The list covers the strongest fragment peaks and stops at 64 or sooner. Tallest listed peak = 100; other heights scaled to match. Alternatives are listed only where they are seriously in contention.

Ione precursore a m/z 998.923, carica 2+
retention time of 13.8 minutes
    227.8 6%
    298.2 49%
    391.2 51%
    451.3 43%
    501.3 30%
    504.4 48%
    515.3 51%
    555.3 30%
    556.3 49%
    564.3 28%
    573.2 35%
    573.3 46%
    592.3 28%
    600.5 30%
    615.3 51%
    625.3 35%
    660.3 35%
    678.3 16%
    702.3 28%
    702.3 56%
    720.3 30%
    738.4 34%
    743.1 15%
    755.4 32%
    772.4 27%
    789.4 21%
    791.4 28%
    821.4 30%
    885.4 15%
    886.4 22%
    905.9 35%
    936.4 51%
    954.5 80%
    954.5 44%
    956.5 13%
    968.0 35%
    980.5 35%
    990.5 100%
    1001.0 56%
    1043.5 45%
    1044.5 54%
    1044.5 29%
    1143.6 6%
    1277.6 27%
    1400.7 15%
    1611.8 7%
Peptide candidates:
#1 STDISSEAYSAM[+15.9949]EGTEFR | 90%
Mods: oxidation on M12
Molecular formula: C82H125N21O35S
Cleavages seen: 8 of 17
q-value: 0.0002
Source protein: Calcium-transporting ATPase 2 (PMC1, P38929)
Organism: Saccharomyces cerevisiae
Residues whose order the peaks leave open: S1-S5, S6-E7, E13-T15, E16-R18
Annotated peaks:
m/z 451.3: y3+
m/z 504.4: b5+
m/z 573.3: b6-H2O+
m/z 592.3: y5-NH3+
m/z 702.3: b7-H2O+
m/z 720.3: b7+
m/z 738.4: y6+
m/z 791.4: b8+
m/z 885.4: y7+
m/z 936.4: b9-H2O+
m/z 954.5: b9+
m/z 956.5: y8+
m/z 1043.5: y9+
m/z 1277.6: y11+

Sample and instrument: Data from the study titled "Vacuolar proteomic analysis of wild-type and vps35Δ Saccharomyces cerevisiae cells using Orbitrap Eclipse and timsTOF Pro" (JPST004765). This one is from Saccharomyces cerevisiae. Label-free proteomics of vacuoles isolated from wild-type and vps35Δ (retromer-deficient) Saccharomyces cerevisiae BY4741 cells harvested at stationary phase. The aim is to identify retromer cargoes that accumulate on vacuoles when retromer fails and that promote vacuolar membrane curvature linked to lipid droplet degradation. The sample: strain: BY4741; material: isolated vacuoles; genotype: wild type; time: stationary phase. Proteolytic enzyme: trypsin. Fragment m/z values are accurate only to about 0.5.